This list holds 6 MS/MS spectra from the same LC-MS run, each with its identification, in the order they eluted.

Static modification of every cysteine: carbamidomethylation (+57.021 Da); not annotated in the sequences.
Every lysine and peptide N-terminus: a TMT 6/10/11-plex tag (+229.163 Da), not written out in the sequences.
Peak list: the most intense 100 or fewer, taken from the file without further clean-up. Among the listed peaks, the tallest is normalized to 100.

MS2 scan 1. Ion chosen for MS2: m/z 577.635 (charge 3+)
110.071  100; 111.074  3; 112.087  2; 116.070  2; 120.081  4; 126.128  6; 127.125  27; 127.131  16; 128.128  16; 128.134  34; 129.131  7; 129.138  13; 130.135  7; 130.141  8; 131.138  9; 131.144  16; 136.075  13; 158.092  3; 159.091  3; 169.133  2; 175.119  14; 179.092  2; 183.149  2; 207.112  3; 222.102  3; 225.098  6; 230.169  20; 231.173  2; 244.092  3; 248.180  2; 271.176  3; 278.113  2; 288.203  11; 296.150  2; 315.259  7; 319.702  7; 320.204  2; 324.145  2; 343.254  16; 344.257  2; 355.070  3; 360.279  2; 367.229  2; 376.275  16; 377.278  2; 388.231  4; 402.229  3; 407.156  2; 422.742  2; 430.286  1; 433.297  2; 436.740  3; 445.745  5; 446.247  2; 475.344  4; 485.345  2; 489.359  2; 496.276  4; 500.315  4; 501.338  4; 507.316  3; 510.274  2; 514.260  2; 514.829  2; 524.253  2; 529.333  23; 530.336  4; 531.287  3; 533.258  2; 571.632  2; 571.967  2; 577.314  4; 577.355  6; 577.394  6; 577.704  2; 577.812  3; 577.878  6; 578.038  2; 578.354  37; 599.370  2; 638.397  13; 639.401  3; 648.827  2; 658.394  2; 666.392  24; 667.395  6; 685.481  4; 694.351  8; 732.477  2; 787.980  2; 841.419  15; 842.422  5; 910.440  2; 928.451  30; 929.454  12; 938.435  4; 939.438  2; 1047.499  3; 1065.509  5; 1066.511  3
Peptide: IWHHSFYNELR, confident, 99%
PTMs: only the fixed ones | Bond coverage: 9 of 10 | Neutral mass: 1729.883 Da
Fragment annotation:
y1 +R	175.119
y2 +L	288.203
y4 +NE	531.287
y5 +Y	694.351
y6 +F	841.419
y7 +S	928.451
y8 +H	1065.509
y8++	533.258
b1 +I	343.254
b2 +W	529.333
b3 +H	666.392
b4++ +H	402.229
b5++ +S	445.745
y1-NH3	158.092
y2-NH3	271.176
y4-NH3	514.260
y7-H2O	910.440
y8-H2O	1047.499
y8-H2O++	524.253
b5-H2O++	436.740
b6-H2O++	510.274
b8-H2O++	648.827
a1	315.259
a2	501.338
a3	638.397
precursor-H2O+++	571.632
precursor-NH3+++	571.967
int. HS	225.098
int. NE	244.092
int. YN	278.113
int. WH-CO	296.150
int. WH	324.145
int. YNE	407.156
H immonium	110.071
R-NH3 immonium	112.087
F immonium	120.081
Y immonium	136.075
W immonium	159.091
whole tag	230.169
reporter	126.128
reporter	127.125
reporter	127.131
reporter	128.128
reporter	128.134
reporter	129.131
reporter	129.138
reporter	130.135
reporter	130.141
reporter	131.138
reporter	131.144
H immonium M+1	111.074
whole tag M+1	231.173
b1 M+1	344.257
b5++ M+1	446.247
b2 M+1	530.336
a3 M+1	639.401
b3 M+1	667.395
y6 M+1	842.422
y7 M+1	929.454
y8 M+1	1066.511

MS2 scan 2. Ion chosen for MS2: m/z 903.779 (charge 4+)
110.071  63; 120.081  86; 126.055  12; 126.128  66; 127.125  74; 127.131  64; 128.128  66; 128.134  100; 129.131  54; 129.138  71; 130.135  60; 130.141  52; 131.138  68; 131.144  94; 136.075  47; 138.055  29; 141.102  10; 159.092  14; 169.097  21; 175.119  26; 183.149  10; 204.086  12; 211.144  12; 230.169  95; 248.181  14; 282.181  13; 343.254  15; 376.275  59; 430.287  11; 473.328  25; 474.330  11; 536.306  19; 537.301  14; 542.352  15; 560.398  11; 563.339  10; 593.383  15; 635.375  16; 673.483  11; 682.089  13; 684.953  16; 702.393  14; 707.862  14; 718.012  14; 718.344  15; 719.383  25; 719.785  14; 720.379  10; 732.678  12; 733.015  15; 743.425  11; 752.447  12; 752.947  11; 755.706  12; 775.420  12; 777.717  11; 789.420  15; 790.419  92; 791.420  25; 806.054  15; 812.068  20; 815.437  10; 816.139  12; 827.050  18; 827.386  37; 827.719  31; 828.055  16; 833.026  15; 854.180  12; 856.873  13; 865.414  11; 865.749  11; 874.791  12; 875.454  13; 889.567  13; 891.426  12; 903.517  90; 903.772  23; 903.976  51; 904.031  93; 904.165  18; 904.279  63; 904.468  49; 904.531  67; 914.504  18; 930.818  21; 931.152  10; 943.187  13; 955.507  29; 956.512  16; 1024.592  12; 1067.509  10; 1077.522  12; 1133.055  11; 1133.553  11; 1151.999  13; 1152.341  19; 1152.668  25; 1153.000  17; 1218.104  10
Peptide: QLAPIWDKLGETYKDHENIIIAK, probable, 90%
PTMs: only the fixed ones | Bond coverage: 5 of 22 | Organism: Mus musculus | Neutral mass: 3611.087 Da
Fragment annotation:
y1 +K	376.275
y3 +IA	560.398
y4 +I	673.483
b3 +QLA	542.352
b15+++	816.139
y2-NH3	430.287
H immonium	110.071
Y immonium	136.075
W immonium	159.092
whole tag	230.169
reporter	126.128
reporter	127.125
reporter	127.131
reporter	128.128
reporter	128.134
reporter	129.131
reporter	129.138
reporter	130.135
reporter	130.141
reporter	131.138
reporter	131.144

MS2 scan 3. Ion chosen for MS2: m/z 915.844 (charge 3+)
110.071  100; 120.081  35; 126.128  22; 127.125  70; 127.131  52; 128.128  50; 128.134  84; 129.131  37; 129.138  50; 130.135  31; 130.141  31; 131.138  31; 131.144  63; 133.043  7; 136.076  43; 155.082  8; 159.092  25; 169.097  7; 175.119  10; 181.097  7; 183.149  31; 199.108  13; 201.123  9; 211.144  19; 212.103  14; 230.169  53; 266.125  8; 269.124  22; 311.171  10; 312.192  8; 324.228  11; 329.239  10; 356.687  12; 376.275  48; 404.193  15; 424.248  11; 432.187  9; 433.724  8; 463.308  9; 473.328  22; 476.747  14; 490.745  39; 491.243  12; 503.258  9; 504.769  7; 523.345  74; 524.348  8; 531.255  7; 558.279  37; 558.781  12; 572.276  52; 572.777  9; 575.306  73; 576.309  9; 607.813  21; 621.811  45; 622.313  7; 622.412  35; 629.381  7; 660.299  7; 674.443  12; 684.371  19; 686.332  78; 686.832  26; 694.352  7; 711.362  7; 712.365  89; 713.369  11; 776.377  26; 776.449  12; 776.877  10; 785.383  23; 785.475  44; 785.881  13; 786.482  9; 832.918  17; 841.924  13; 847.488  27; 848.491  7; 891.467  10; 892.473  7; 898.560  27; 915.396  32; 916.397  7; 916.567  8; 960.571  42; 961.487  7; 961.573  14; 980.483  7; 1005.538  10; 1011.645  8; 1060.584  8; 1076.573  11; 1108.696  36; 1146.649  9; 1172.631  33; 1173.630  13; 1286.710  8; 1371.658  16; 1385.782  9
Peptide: QLSAFAIWVQTVPLTCNNPK, probable, 90%
PTMs: only the fixed ones | Bond coverage: 8 of 19 | Organism: Mus musculus | Neutral mass: 2744.510 Da
Fragment annotation:
y1 +K	376.275
y2 +P	473.328
y8	1172.631
b4	629.381
b5 +F	776.449
b6 +A	847.488
b7 +I	960.571
b8 +W	1146.649
F immonium	120.081
C(cam) immonium	133.043
W immonium	159.092
whole tag	230.169
reporter	126.128
reporter	127.125
reporter	127.131
reporter	128.128
reporter	128.134
reporter	129.131
reporter	129.138
reporter	130.135
reporter	130.141
reporter	131.138
reporter	131.144
b6 M+1	848.491
b7 M+1	961.573
y8 M+1	1173.630
Apparently also in the isolation window: VMDHPGNYVEPTIVTGLAHDAPIVHQETFAPILYVFK/5 at m/z 916.29, with y2 523.345, b3 575.306, y3 622.412, b4 712.365, y4 785.475, y5 898.560, b7 980.483, y6 1011.645, y7 1108.696, b10 1371.658

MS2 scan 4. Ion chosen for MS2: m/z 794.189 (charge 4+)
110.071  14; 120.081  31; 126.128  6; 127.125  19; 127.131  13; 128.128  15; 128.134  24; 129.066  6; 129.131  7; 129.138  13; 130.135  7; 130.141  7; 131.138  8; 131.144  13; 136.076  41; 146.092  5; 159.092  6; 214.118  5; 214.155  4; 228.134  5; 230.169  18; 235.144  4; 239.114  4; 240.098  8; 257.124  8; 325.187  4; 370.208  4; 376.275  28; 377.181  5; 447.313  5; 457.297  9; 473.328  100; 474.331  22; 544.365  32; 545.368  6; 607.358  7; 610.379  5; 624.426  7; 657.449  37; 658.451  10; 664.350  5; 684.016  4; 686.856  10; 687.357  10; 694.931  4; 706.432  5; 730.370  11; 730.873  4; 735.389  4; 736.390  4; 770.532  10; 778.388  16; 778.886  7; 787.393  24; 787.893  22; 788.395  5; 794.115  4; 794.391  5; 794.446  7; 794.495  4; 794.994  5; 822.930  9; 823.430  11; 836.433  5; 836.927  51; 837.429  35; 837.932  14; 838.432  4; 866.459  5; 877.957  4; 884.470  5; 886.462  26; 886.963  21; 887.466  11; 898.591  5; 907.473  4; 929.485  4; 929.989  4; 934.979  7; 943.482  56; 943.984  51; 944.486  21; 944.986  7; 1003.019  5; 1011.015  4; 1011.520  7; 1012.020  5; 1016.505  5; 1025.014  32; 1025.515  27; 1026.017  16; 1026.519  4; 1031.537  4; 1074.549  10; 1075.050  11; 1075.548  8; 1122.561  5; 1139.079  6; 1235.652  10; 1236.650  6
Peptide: DTFAATASQLHSNVVNYVQQILAPK, confident, 99%
PTMs: only the fixed ones | Bond coverage: 20 of 24 | Organism: Mus musculus | Neutral mass: 3172.727 Da
Fragment annotation:
y1 +K	376.275
y2 +P	473.328
y3 +A	544.365
y4 +L	657.449
y5 +I	770.532
y6 +Q	898.591
b4	664.350
b5 +A	735.389
b6 +T	836.433
b7 +A	907.473
b9 +SQ	1122.561
b10 +L	1235.652
b11++ +H	686.856
b12++ +S	730.370
b13++ +N	787.393
b14++ +V	836.927
b15++ +V	886.462
b16++ +N	943.482
b17++ +Y	1025.014
b18++ +V	1074.549
b13-H2O++	778.388
b17-NH3++	1016.505
int. NV	214.118
int. VQ	228.134
int. QQ	257.124
int. QQI	370.208
int. VNY	377.181
H immonium	110.071
F immonium	120.081
Y immonium	136.076
whole tag	230.169
reporter	126.128
reporter	127.125
reporter	127.131
reporter	128.128
reporter	128.134
reporter	129.131
reporter	129.138
reporter	130.135
reporter	130.141
reporter	131.138
reporter	131.144
y2 M+1	474.331
y3 M+1	545.368
y4 M+1	658.451
b11++ M+1	687.357
b12++ M+1	730.873
b5 M+1	736.390
b13-H2O++ M+1	778.886
b13++ M+1	787.893
b13++ M+2	788.395
b14++ M+1	837.429
b14++ M+2	837.932
b14++ M+3	838.432
b15++ M+1	886.963
b15++ M+2	887.466
b16++ M+1	943.984
b16++ M+2	944.486
b16++ M+3	944.986
b17++ M+1	1025.515
b17++ M+2	1026.017
b17++ M+3	1026.519
b18++ M+1	1075.050
b18++ M+2	1075.548
b10 M+1	1236.650

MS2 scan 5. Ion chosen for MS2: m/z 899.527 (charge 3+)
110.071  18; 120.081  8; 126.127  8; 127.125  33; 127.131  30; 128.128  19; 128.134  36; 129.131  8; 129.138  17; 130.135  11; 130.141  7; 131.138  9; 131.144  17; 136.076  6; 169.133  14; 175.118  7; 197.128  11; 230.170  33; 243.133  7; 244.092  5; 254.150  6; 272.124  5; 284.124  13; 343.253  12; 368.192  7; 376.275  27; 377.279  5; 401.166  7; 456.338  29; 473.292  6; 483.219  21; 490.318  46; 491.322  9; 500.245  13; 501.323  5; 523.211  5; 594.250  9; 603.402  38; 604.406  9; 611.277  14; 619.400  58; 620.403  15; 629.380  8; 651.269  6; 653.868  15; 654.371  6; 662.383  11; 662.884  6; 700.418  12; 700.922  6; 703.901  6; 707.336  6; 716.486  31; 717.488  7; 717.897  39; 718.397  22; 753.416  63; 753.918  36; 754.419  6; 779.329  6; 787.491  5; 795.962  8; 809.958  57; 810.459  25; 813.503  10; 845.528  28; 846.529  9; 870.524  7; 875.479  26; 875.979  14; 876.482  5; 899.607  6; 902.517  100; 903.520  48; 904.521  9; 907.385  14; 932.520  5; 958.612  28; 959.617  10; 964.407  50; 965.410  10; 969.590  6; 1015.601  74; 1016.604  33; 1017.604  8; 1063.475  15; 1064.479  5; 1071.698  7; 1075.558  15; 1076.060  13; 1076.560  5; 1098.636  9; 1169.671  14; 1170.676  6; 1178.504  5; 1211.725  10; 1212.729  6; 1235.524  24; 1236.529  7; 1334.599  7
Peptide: LLYPADIPVGNDQLLELLNK, confident, 99%
PTMs: only the fixed ones | Bond coverage: 14 of 19 | Organism: Mus musculus | Neutral mass: 2695.559 Da
Fragment annotation:
y1 +K	376.275
y2 +N	490.318
y3 +L	603.402
y4 +L	716.486
y5 +E	845.528
y6 +L	958.612
y7 +L	1071.698
b1 +L	343.253
b2 +L	456.338
b3 +Y	619.400
b5 +PA	787.491
b6 +D	902.517
b7 +I	1015.601
b9 +PV	1211.725
y2-NH3	473.292
int. PV-CO	169.133
int. PV	197.128
int. LE	243.133
int. DQ	244.092
int. PVG	254.150
int. PAD	284.124
int. PVGN	368.192
int. PVGND	483.219
int. PVGNDQ	611.277
Y immonium	136.076
whole tag	230.170
reporter	126.127
reporter	127.125
reporter	127.131
reporter	128.128
reporter	128.134
reporter	129.131
reporter	129.138
reporter	130.135
reporter	130.141
reporter	131.138
reporter	131.144
y1 M+1	377.279
y2 M+1	491.322
y3 M+1	604.406
b3 M+1	620.403
y4 M+1	717.488
y5 M+1	846.529
b6 M+1	903.520
b6 M+2	904.521
y6 M+1	959.617
b7 M+1	1016.604
b7 M+2	1017.604
b9 M+1	1212.729
Apparently also in the isolation window: SALQAIGVEAHQAIMIGDDIVGDVGGAQQCGMR/4 at m/z 899.95, with y1 175.118, b3 501.323, y4 523.211, b4 629.380, y5 651.269, b5 700.418, y6 779.329, b6 813.503, b7 870.524, y8 907.385, y9 964.407, b8 969.590, y10 1063.475, b9 1098.636, b10 1169.671, y11 1178.504, y12 1235.524, y13 1334.599

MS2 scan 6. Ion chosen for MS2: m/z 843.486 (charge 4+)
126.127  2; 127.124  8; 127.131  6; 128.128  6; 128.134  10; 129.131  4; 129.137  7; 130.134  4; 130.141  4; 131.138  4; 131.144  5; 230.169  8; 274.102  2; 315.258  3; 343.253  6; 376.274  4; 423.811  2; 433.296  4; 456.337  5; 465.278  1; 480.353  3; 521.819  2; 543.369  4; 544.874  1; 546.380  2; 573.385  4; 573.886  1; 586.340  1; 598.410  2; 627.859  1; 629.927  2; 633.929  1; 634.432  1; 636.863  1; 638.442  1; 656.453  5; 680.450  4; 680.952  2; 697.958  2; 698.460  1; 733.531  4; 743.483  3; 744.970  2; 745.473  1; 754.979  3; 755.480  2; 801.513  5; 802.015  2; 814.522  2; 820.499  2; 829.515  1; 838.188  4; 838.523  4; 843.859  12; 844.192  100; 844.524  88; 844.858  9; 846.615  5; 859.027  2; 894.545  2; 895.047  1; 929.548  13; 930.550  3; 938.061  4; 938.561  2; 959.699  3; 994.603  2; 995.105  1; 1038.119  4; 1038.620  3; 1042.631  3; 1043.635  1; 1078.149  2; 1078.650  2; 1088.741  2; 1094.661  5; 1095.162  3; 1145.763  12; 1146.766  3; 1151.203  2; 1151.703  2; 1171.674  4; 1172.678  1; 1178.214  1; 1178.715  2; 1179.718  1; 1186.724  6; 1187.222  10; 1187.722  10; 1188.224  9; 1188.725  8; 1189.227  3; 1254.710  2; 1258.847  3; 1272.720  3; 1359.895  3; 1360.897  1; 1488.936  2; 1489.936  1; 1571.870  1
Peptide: KLPLTALAQNMQEASAQLEESLLGK, probable, 85% / something else, unlikely, 15%
PTMs: only the fixed ones | Bond coverage: 8 of 24 | Organism: Mus musculus | Neutral mass: 3369.915 Da
Fragment annotation:
y1 +K	376.274
y2 +G	433.296
y3 +L	546.380
b7++	598.410
b8++ +A	633.929
b9++ +Q	697.958
b10++ +N	754.979
b11++ +M	820.499
whole tag	230.169
reporter	126.127
reporter	127.124
reporter	127.131
reporter	128.128
reporter	128.134
reporter	129.131
reporter	129.137
reporter	130.134
reporter	130.141
reporter	131.138
reporter	131.144
b8++ M+1	634.432
b9++ M+1	698.460
b10++ M+1	755.480
Apparently also in the isolation window: ILSISADIETIGEILKK/3 at m/z 844.19, with b2 456.337, b3 543.369, b4 656.453, y2 733.531, b5 743.483, b6 814.522, y3 846.615, b7 929.548, y4 959.699, b8 1042.631, y5 1088.741, y6 1145.763, b9 1171.674, y7 1258.847, b10 1272.720, y8 1359.895, y9 1488.936, b13 1571.870

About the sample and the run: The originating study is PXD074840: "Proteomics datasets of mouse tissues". Derived from Mus musculus. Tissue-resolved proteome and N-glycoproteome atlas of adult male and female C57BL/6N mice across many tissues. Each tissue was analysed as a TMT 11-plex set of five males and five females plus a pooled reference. Sample details: strain: C57BL/6N; sex: male and female mixed in TMT set. The digest was prepared with trypsin. Mass spectrometer: Orbitrap Exploris 240. Fragmentation method: HCD.